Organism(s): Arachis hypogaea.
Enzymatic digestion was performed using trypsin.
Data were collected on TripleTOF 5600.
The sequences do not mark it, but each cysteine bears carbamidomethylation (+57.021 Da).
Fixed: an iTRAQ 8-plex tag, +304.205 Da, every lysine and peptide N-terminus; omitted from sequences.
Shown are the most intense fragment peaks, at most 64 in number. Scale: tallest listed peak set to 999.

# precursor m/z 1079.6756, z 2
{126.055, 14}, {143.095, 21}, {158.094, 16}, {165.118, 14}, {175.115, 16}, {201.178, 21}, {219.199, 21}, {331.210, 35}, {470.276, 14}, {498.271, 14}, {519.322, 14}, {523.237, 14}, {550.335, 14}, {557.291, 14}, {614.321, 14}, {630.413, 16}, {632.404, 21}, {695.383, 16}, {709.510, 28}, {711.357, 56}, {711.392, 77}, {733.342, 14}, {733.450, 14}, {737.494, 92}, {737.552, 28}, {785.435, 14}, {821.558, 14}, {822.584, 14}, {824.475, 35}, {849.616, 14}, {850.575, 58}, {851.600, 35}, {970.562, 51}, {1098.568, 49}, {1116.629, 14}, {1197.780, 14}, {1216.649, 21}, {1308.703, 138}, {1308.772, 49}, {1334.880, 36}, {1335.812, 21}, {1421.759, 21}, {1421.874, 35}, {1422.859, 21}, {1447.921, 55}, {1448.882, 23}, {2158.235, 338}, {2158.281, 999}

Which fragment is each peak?
2158.28 precursor | 1308.70 y(12) | 711.39 y(13)^2 | 1447.92 b(7) | 1098.57 y(10) | 331.21 y(3) | 709.51 a(1) | 175.12 y(1) | 1197.78 b(5) | 614.32 y(6)

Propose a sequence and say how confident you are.
KIPIHHIPGPEGVR
Conf.: 0.99

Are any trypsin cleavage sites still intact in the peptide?
The peptide has 1, after K1.